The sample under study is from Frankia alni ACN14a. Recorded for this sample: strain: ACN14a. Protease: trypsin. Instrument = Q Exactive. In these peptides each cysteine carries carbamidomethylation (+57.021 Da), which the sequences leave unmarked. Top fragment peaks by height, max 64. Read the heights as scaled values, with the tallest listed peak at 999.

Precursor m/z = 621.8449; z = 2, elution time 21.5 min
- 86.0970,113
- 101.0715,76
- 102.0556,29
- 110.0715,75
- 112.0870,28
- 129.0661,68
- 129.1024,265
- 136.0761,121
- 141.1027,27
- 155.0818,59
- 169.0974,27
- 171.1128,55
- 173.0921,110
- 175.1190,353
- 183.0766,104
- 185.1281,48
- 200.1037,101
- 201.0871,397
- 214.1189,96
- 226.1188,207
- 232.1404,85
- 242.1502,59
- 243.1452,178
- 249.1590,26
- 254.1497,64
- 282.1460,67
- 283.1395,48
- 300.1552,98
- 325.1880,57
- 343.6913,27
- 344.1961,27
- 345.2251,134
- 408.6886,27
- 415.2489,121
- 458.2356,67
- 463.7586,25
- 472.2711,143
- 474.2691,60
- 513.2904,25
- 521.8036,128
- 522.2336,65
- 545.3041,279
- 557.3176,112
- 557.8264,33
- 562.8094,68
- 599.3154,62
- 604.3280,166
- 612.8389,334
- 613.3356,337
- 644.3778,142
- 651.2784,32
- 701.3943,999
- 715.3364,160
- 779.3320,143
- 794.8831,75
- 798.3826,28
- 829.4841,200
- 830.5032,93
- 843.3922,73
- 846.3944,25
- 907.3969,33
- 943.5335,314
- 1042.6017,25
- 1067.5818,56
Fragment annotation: y(7) (701.39), b(2) (201.09), y(1) (175.12), precursor-NH3++ (613.34), precursor-H2O++ (612.84), y(9) (943.53), y(5) (545.30), y(8) (829.48), int. NK (243.15), y(9)++ (472.27), y(6) (644.38), y(3) (345.23), y(10)++ (521.80), y(8)++ (415.25), imm L/I (86.10), y(11)++ (557.32), a(2) (173.09), b(2)-H2O (183.08), b(3) (300.16), int. VN (214.12), y(2) (232.14), b(3)-H2O (282.15), b(6) (599.32), y(4) (474.27), int. AV (171.11), a(1) (102.06), imm R-NH3 (112.09), y(9)-NH3++ (463.76), y(10)-NH3++ (513.29), y(10) (1042.60)
Leading candidate: EAVNKGVAELGR
Match confidence: secure
Elemental formula: C52H91N17O18
Backbone bonds with an ion: 11 of 11
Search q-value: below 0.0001
Source protein: Carveol dehydrogenase (FRAAL0316, Q0RTV6)
Residues: 85-96
Measured neutral mass: 1241.675 Da
Order taken from the database: none